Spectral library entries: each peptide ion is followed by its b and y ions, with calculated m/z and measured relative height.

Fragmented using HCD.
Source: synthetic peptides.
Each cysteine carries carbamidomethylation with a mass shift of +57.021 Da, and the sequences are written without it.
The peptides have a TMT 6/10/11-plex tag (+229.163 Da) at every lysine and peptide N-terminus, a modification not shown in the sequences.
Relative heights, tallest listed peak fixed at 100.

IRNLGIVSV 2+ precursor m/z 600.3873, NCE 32
118.086=5 y1+
205.118=41 y2+
304.187=6 y3+
343.254=2 b1+
363.745=3 b4++
392.256=8 b5++
448.798=45 b6++
498.332=100 b7++
499.355=2 b2+
541.848=69 b8++
613.398=2 b3+
783.504=5 b5+
857.520=2 y8+
896.588=22 b6+
995.656=16 b7+
1082.688=2 b8+

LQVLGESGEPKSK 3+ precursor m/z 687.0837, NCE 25
343.254=17 b1+
376.276=3 y1+
459.313=100 y4++
463.308=5 y2+
471.313=11 b2+
523.834=2 y5++
552.345=7 y6++
570.381=13 b3+
595.861=27 y7++
660.382=5 y8++
683.465=9 b4+
688.893=21 y9++
740.487=5 b5+
745.435=24 y10++
794.969=12 y11++
798.972=6 b11++
842.488=3 b12++
858.998=24 y12++
869.529=11 b6+
917.618=9 y4+
956.561=4 b7+
1013.583=3 b8+
1142.625=26 b9+

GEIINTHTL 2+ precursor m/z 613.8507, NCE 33
132.102=2 y1+
233.150=13 y2+
287.192=2 b1+
370.208=23 y3+
416.234=13 b2+
471.256=5 y4+
497.780=61 b7++
529.318=31 b3+
548.303=100 b8++
585.299=3 y5+
642.402=33 b4+
698.383=1 y6+
756.445=44 b5+
857.493=70 b6+
994.552=3 b7+

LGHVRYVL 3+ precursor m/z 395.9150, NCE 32
132.102=23 y1+
231.170=3 y2+
269.171=18 b3++
318.705=3 b4++
343.254=8 b1+
393.735=4 y6++
394.234=2 y3+
396.756=100 b5++
400.276=68 b2+
422.245=1 y7++
478.287=40 b6++
527.822=21 b7++
537.335=24 b3+
550.335=18 y4+
636.403=2 b4+
649.403=37 y5+
843.484=2 y7+

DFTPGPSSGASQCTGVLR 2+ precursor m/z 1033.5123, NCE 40
175.119=24 y1+
288.203=4 y2+
345.197=100 b1+
387.271=2 y3+
444.293=8 y4+
492.266=49 b2+
545.341=6 y5+
593.313=34 b3+
690.366=2 b4+
705.371=4 y6+
737.359=2 y15++
747.387=7 b5+
833.430=2 y7+
920.462=5 y8+
931.472=2 b7+
991.499=2 y9+
1018.504=1 b8+
1048.520=5 y10+
1075.526=2 b9+
1135.552=4 y11+
1146.563=2 b10+
1222.584=3 y12+
1233.595=1 b11+
1319.637=4 y13+
1376.659=5 y14+
1473.711=19 y15+
1574.759=1 y16+
1721.828=3 y17+

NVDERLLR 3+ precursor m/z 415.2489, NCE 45
175.119=100 y1+
279.198=19 y4++
288.203=40 y2+
343.719=35 y5++
344.213=100 b1+
401.287=51 y3+
422.230=8 b5++
443.282=21 b2+
558.308=40 b3+
687.351=5 b4+

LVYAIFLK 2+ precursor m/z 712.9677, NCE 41
343.254=100 b1+
376.276=66 y1+
442.323=58 b2+
489.360=38 y2+
605.386=52 b3+
636.428=44 y3+
676.423=70 b4+
749.512=20 y4+
789.507=37 b5+
820.549=20 y5+
936.576=20 b6+
983.613=15 y6+
1049.660=5 b7+
1082.681=12 y7+

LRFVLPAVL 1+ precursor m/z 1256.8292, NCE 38
231.170=18 y2+
343.254=68 b1+
399.260=23 y4+
499.355=100 b2+
512.344=9 y5+
646.424=36 b3+
745.492=50 b4+
858.576=55 b5+
914.582=14 y8+
955.629=9 b6+
1026.666=23 b7+
1125.735=23 b8+

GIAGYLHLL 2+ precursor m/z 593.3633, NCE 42
245.186=3 y2+
287.192=6 b1+
382.245=5 y3+
400.276=11 b2+
471.313=10 b3+
528.334=51 b4+
691.398=100 b5+
804.482=47 b6+

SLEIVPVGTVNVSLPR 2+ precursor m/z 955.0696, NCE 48
175.119=22 y1+
272.172=28 y2+
317.202=85 b1+
385.256=5 y3+
430.286=42 b2+
443.261=2 y8++
559.329=100 b3+
571.356=3 y5+
672.413=25 b4+
685.399=1 y6+
771.481=16 b5+
942.537=1 y9+
1138.658=3 y11+